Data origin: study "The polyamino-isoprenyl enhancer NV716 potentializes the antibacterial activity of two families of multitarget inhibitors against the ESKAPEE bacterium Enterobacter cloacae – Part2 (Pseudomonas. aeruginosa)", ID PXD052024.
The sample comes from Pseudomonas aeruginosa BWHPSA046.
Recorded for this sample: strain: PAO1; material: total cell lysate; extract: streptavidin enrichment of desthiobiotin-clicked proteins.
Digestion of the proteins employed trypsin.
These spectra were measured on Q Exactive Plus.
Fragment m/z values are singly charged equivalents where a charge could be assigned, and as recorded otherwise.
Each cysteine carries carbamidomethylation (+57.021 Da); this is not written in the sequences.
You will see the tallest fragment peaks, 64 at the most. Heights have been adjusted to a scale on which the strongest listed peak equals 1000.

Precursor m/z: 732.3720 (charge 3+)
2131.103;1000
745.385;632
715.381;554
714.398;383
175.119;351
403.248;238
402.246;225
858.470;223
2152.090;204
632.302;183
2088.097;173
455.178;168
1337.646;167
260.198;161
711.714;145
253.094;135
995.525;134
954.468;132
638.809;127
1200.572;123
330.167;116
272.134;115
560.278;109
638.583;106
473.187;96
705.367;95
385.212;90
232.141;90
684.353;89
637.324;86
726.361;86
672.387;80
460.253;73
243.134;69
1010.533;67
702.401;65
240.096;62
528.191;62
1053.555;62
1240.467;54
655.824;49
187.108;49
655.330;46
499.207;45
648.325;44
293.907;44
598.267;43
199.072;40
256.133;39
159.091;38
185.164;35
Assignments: y7+ 745.385; y1+ 175.119; y8+ 858.470; y6+ 632.302; b11+ 1337.646; y9+ 995.525; b8+ 954.468; b10+ 1200.572; internal IGDV 385.212; y2+ 232.141; precursor-H2O+++ 726.361; y4+ 460.253; b9+ 1053.555
Top candidate: RPK[+43.0058]ANQSEVM[+15.9949]HIIGDVEGR (confidence 0.80); or [+43.0058]-RPKANQSEVM[+15.9949]HIIGDVEGR (confidence 0.10); or something else (confidence 0.10)
Protein match: Ribose-phosphate pyrophosphokinase (prs, Q9HVC5) | Position in protein: 195-213 | Taxon: Pseudomonas aeruginosa | Precursor neutral mass: 2194.094 Da